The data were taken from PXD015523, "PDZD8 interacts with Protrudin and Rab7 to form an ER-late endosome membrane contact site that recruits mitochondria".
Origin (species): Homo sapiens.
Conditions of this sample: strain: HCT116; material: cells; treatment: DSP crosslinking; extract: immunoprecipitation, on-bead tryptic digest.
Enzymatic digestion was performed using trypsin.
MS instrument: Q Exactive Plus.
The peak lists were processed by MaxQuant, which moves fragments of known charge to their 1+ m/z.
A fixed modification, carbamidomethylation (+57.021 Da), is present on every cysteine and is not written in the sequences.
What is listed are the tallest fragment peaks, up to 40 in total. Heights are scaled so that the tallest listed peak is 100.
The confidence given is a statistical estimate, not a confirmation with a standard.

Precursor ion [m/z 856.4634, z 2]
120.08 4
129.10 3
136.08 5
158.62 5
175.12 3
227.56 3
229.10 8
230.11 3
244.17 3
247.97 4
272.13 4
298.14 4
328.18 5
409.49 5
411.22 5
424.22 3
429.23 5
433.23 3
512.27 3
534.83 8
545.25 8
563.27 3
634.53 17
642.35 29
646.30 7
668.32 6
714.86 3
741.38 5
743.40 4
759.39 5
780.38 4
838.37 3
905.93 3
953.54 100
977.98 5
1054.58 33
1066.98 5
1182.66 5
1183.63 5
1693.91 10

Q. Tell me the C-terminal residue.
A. Arginine, symbol R.

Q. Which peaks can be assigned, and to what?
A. 175.12: y1; 642.35: y5; 743.40: y6; 953.54: y8; 1054.58: y9; 1182.66: y10; 328.18: b3; 429.23: b4; 759.39: b7; 411.22: b4-H2O; 512.27: b5-H2O; 741.38: b7-H2O; 230.11: TQ internal

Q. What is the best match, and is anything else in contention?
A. LDVTTQTPLTPEQLR
Probability: 0.99

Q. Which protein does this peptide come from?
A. Alanine--tRNA ligase, mitochondrial (AARS2, Q5JTZ9), residues 664 to 678.

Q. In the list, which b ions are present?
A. b3, b4 and b7.